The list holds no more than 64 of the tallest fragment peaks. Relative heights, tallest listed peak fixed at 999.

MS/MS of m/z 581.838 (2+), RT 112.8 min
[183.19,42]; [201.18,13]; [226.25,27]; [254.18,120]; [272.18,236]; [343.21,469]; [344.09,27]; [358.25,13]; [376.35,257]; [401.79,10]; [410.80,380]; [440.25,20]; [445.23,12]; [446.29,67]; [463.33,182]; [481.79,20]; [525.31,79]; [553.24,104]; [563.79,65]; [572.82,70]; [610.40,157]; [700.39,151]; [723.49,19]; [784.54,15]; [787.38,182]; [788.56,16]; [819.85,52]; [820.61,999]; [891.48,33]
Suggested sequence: [+42.0106]-ASAAPIFSK[+229.1629] (almost certain, 99%)
PTMs: acetylation on the N-terminus and a TMT 6/10/11-plex tag on K9
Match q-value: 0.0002
Organism: Paratrimastix pyriformis
Residues whose order the peaks leave open: A1-S2
Ion assignments: y5 at 820.61 | b4 at 343.21 | y5 2+ at 410.80 | y1 at 376.35 | b3 at 272.18 | y2 at 463.33 | b8 at 787.38 | y3 at 610.40 | b7 at 700.39 | b3-H2O at 254.18 | b6 at 553.24 | precursor-H2O 2+ at 572.82 | b2-H2O at 183.19 | y6 at 891.48 | y7 2+ at 481.79 | b5 at 440.25 | y4 at 723.49 | b8 13C at 788.56 | y1-H2O at 358.25 | b2 at 201.18

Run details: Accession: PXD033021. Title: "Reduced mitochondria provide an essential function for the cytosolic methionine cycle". Organism: Paratrimastix pyriformis. Recorded for this sample: material: cells; tmt channels: differential centrifugation subcellular fractions (LOPIT). Enzymatic digestion was performed using trypsin. Fragment spectra were generated by CID and measured on Orbitrap Fusion. Expect fragment mass errors of up to 0.5 m/z.